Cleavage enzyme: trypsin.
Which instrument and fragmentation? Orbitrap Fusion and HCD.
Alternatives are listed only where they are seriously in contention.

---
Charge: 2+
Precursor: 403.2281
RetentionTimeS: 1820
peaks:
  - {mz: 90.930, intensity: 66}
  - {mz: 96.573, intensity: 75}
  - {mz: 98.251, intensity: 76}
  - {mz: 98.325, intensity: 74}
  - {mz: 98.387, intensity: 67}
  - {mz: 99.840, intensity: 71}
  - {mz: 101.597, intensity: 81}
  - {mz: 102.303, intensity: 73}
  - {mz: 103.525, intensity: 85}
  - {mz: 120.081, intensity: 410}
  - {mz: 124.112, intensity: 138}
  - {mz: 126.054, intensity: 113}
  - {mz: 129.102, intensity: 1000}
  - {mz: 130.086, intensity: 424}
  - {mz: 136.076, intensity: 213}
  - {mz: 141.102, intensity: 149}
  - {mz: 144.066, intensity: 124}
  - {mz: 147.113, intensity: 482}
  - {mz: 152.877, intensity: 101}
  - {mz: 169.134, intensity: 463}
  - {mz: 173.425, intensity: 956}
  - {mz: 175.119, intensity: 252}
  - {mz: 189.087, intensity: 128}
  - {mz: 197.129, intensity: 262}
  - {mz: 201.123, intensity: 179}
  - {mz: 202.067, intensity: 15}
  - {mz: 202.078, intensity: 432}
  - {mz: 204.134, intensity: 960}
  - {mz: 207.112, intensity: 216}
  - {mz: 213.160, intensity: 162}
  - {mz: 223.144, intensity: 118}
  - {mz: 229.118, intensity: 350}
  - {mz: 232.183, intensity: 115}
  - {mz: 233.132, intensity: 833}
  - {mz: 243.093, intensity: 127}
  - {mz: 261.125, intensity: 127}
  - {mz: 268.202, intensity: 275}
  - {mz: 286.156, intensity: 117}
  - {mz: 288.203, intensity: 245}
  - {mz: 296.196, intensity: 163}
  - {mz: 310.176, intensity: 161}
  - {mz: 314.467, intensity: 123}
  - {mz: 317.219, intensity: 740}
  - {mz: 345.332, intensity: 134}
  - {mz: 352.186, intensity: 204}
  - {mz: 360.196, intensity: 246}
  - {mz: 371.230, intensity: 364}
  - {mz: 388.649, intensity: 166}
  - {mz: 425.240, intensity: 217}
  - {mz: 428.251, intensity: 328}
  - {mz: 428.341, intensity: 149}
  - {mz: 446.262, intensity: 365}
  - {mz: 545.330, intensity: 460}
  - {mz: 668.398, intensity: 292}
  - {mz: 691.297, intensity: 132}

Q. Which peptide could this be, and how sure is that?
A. M(ox)LVELGK
Conf.: 98%
Next best: none

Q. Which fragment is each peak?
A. 147.113: y1; 204.134: y2; 317.219: y3; 446.262: y4; 545.330: y5; 261.125: b2; 360.196: b3; 129.102: y1-H2O; 130.086: y1-NH3; 428.251: y4-H2O; 197.129: b2-CH4SO; 296.196: b3-CH4SO; 425.240: b4-CH4SO; 233.132: a2; 371.230: precursor-CH4SO++

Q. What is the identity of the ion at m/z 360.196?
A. The ion b3 accounts for m/z 360.196: the first 3 residues (MLV), charge 1+.

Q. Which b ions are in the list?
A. b2 and b3.

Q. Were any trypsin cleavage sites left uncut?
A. There are none.